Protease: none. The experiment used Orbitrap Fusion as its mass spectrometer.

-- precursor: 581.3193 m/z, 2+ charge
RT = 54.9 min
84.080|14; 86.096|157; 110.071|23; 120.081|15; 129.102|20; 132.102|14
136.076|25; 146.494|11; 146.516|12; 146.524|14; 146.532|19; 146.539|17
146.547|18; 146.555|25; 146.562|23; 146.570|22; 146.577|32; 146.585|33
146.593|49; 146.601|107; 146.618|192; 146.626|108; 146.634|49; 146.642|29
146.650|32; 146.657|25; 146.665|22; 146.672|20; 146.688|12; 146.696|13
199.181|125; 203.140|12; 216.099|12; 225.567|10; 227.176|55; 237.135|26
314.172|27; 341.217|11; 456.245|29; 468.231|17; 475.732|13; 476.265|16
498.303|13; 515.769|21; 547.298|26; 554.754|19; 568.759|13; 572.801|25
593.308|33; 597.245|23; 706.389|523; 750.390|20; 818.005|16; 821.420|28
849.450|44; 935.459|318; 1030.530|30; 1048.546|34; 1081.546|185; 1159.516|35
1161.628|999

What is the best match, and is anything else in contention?
IINDPRYSAL (high, 99%)

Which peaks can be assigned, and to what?
* 86.096 = immonium L/I
* 132.102 = y1
* 136.076 = immonium Y
* 199.181 = a2
* 203.140 = y2
* 227.176 = b2
* 341.217 = b3
* 456.245 = b4
* 468.231 = y8++
* 515.769 = b9++
* 572.801 = prec-NH3++
* 706.389 = y6
* 821.420 = y7
* 935.459 = y8
* 1030.530 = b9
* 1048.546 = y9
* 1161.628 = prec

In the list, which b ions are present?
b2, b3, b4 and b9.

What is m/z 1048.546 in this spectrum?
The ion observed at m/z 1048.546 is y9. It represents the last 9 residues (INDPRYSAL), charge 1+.

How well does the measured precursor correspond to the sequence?
The m/z should be 581.3168 in theory, so the error is +4.4 ppm.

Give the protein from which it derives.
Pre-mRNA-processing factor 40 homolog A (PRPF40A, O75400), residues 422 to 431.